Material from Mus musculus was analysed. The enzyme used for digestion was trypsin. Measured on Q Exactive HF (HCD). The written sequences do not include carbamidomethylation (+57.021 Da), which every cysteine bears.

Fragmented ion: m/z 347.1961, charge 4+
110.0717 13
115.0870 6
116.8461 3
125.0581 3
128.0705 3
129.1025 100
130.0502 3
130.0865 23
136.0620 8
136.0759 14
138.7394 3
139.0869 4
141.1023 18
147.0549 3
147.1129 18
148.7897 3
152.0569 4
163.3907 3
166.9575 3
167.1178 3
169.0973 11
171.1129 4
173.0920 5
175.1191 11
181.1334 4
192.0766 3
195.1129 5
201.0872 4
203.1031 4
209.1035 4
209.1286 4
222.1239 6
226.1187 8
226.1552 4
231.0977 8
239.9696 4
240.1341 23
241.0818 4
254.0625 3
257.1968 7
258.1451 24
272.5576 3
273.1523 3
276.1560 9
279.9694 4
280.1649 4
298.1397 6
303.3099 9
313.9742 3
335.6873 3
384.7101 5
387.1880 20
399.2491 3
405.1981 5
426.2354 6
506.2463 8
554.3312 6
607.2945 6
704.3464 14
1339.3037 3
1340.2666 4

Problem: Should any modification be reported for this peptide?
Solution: No.

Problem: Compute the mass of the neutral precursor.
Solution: Using (m/z − 1.00728) × 4, the mass is 1384.755 Da.

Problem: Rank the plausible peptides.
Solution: KPAEKKPTTEEK - 99%

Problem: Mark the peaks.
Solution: y1-H2O = 129.1025 | y1-NH3 = 130.0865 | y1 = 147.1129 | y3++ = 203.1031 | b2-NH3 = 209.1286 | b2 = 226.1552 | y2-H2O = 258.1451 | y9++++ = 273.1523 | y2 = 276.1560 | b3-NH3 = 280.1649 | PAE internal = 298.1397 | y3-H2O = 387.1880 | y3 = 405.1981 | b4 = 426.2354 | y4 = 506.2463 | b5 = 554.3312 | y5 = 607.2945 | y6 = 704.3464